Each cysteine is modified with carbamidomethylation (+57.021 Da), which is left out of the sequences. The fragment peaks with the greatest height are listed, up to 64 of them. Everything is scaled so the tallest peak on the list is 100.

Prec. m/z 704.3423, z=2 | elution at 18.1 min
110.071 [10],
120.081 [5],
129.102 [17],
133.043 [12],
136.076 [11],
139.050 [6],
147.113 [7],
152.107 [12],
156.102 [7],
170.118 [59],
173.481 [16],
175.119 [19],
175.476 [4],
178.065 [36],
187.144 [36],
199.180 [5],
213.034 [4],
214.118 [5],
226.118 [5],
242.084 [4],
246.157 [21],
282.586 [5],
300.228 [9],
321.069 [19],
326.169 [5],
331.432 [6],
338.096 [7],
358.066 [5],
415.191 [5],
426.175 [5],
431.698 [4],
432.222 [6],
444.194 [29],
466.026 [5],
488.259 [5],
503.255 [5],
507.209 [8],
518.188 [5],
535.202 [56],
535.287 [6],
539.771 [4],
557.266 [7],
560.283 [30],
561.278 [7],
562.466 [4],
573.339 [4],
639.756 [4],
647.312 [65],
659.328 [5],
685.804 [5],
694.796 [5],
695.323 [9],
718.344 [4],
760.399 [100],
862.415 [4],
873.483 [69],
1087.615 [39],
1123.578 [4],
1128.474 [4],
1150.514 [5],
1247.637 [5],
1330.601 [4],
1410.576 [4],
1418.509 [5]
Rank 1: CCK[hydroxyisobutyryl]ILSGAGEAR
Chance of being right: 90%
Next best: none
Formula: C56H98N18O20S2
Theoretical neutral mass: 1406.6646 Da
Mass error: +3.9 ppm
Matched intensity: 52%
Bond coverage: 10 of 11
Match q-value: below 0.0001
Protein: Plasma membrane calcium-transporting ATPase 2 (Atp2b2, Q9R0K7)
Species: Mus musculus
Precursor neutral mass: 1406.670 Da
Residues the ladder does not order: G9-E10
Ion assignments: y8 (760.399), y9 (873.483), y7 (647.312), b3 (535.202), y10 (1087.615), y6 (560.283), y2 (246.157), b2 (321.069), y1 (175.119), a1 (133.043), a3 (507.209), y4 (432.222), int. CK[hydroxyisobutyryl]I (488.259), y11 (1247.637), y4-NH3 (415.191), y5 (503.255)

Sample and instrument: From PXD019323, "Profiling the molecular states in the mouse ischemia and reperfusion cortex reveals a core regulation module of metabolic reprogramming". This sample is of Mus musculus origin. The digesting enzyme was trypsin. Fragmentation was carried out by HCD, with Q Exactive Plus as the instrument.